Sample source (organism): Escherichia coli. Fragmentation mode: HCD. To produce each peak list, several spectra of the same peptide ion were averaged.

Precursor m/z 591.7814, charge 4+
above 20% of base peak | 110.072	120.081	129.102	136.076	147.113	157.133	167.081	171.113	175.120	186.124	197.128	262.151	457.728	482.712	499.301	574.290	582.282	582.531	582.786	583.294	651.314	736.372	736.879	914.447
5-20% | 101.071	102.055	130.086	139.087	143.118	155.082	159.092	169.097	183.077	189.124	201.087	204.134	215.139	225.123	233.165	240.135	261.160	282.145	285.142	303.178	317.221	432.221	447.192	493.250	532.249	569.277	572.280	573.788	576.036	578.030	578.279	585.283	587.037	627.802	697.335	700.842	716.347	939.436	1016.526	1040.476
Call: M[Oxidation]KEYTSHAVPADRDAWLDSR, 90%
Modifications: oxidation on M1 | Share of listed intensity explained: 26% | Bonds covered: 5 of 19
Peak annotations:
102.055	Imm-E
110.072	Imm-H
136.076	Imm-Y
159.092	Imm-W
175.120	y1
262.151	y2
447.192	b7^2
482.712	b8^2
532.249	b9^2
651.314	y11^2
700.842	y12^2
736.372	y13^2
736.879	y13^2 M+1